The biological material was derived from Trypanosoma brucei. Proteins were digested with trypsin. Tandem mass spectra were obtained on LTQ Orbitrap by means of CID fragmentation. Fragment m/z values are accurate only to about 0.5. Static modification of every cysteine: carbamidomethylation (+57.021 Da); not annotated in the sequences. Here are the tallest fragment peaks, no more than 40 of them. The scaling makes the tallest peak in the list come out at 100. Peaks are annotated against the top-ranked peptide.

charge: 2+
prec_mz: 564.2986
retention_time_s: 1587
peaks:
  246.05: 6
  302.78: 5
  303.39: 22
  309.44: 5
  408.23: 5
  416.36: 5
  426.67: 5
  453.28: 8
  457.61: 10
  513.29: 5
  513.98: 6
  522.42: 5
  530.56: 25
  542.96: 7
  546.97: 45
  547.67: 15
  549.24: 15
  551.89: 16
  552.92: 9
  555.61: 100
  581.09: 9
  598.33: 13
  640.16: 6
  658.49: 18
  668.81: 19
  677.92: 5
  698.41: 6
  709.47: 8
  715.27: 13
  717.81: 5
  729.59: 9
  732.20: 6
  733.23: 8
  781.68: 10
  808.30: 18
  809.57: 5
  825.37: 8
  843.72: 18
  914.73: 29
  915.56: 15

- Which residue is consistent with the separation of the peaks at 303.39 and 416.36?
  gap=112.97; residue=leucine or isoleucine (L/I); residue mass=113.08

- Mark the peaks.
  303.39 y3, 416.36 y4, 530.56 y5, 658.49 y6, 729.59 y7, 843.72 y8, 914.73 y9, 598.33 b6, 453.28 b5-NH3, 555.61 prec-H2O++, 915.56 y9 isotope

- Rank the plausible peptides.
  VNANAQNIGAR [0.99]

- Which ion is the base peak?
  mz=555.61; ion=prec-H2O++; description=the whole peptide after loss of water

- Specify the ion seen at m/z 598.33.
  At m/z 598.33: b6, corresponding to the first 6 residues (VNANAQ), charge 1+.

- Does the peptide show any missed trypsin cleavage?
  No site was missed.

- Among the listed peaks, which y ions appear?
  y3, y4, y5, y6, y7, y8 and y9.